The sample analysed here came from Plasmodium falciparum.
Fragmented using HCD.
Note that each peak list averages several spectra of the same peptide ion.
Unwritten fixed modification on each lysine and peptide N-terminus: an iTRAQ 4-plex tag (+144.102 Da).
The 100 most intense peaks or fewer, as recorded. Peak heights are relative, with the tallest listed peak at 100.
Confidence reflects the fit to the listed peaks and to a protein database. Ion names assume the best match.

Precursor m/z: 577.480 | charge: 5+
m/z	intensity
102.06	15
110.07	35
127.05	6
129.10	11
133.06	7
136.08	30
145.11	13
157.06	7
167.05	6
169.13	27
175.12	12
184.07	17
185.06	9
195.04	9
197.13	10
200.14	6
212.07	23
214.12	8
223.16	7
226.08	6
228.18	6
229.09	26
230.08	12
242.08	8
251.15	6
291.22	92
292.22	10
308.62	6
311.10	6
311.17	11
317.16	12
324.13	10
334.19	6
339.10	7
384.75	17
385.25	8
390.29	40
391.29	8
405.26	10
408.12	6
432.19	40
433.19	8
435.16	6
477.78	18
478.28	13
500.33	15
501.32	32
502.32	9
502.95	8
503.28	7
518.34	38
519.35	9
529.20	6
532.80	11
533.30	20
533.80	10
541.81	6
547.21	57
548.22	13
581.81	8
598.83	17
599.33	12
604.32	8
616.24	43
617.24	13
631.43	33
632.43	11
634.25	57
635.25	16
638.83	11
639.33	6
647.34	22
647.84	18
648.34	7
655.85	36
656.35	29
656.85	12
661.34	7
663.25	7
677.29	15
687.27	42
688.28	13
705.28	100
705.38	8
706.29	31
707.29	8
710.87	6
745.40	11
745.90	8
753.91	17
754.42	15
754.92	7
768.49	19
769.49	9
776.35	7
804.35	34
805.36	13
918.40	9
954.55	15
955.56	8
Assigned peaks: b6 705.28, y1 291.22, b4 547.21, b5 634.25, b5-H2O 616.24, b6-H2O 687.27, y2 390.29, b3 432.19, y3 518.34, y10²⁺ 655.85, Imm-H 110.07, b7 804.35, y4 631.43, y3-NH3 501.32, b6+i 706.29, y10²⁺+i 656.35, int. PV-CO 169.13, int. NN 229.09, y10-NH3²⁺ 647.34, y8-NH3²⁺ 533.30, y5 768.49, y7²⁺ 477.78, y10-NH3²⁺+i 647.84, y5²⁺ 384.75, y12²⁺ 753.91, y9²⁺ 598.83, b5+i 635.25, y7 954.55, y12²⁺+i 754.42, y3-H2O 500.33, a6 677.29, Imm-E 102.06, int. HIQV 478.28, intact tag 145.11, b4+i 548.22, b5-H2O+i 617.24, b6-H2O+i 688.28, b7+i 805.36, b2 317.16, y9²⁺+i 599.33, y10²⁺+2i 656.85, y12-NH3²⁺ 745.40, y4+i 632.43, y8-H2O²⁺ 532.80, int. PVN 311.17, int. GEH 324.13, int. PV 197.13, y1+i 292.22, y8-NH3²⁺+i 533.80, y3+i 519.35, b8 918.40, y3-NH3+i 502.32, y5+i 769.49, y12-NH3²⁺+i 745.90, y5²⁺+i 385.25, int. VN 214.12, y12³⁺ 502.95, y7+i 955.56, y2+i 391.29, b3+i 433.19, b6+2i 707.29, y11²⁺ 705.38, y10-NH3²⁺+2i 648.34, y12²⁺+2i 754.92, y12³⁺+i 503.28, int. HI-CO 223.16, a7 776.35, b4-H2O 529.20, y8²⁺ 541.81, int. HI 251.15
Proposed sequence: GDDDSAVNNNGSSPVNNQGEHIQVK (0.99)
Modified residues: only the fixed ones
Molecular formula: C111[13C]6H187N37[15N]2O46
Calculated monoisotopic mass: 2882.3634 Da
Intensity explained: 84%
Bonds covered: 18 of 24
Residues whose order the peaks leave open: G1-D2, N9-S13, G19-E20